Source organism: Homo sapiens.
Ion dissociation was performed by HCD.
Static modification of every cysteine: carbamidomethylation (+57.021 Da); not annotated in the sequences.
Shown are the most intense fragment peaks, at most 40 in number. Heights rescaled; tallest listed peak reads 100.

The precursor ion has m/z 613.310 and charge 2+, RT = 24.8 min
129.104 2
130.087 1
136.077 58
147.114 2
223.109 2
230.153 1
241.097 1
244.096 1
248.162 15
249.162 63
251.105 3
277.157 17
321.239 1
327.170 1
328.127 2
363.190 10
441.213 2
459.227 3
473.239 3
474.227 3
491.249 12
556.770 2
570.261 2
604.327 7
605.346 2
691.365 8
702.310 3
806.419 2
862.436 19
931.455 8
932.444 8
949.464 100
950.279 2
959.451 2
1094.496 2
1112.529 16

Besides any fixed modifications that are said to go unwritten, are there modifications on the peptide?
No.

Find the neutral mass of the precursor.
1224.605 Da [(m/z − 1.00728) × 2].

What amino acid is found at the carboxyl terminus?
Lysine, written K.

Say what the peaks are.
147.114 y1 | 248.162 y2 | 363.190 y3 | 491.249 y4 | 691.365 y6 | 862.436 y8 | 949.464 y9 | 1112.529 y10 | 556.770 y10^2+ | 277.157 b2 | 129.104 y1-H2O | 130.087 y1-NH3 | 230.153 y2-H2O | 473.239 y4-H2O | 474.227 y4-NH3 | 931.455 y9-H2O | 932.444 y9-NH3 | 249.162 a2 | 223.109 internal-YS-CO | 244.096 internal-QD | 251.105 internal-YS | 136.077 imm(Y)

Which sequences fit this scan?
IYSGNSLQDTK [0.99]

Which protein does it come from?
Phagosome assembly factor 1 (PHAF1, Q9BSU1), residues 173 to 183.

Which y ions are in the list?
y1, y2, y3, y4, y6, y8, y9 and y10.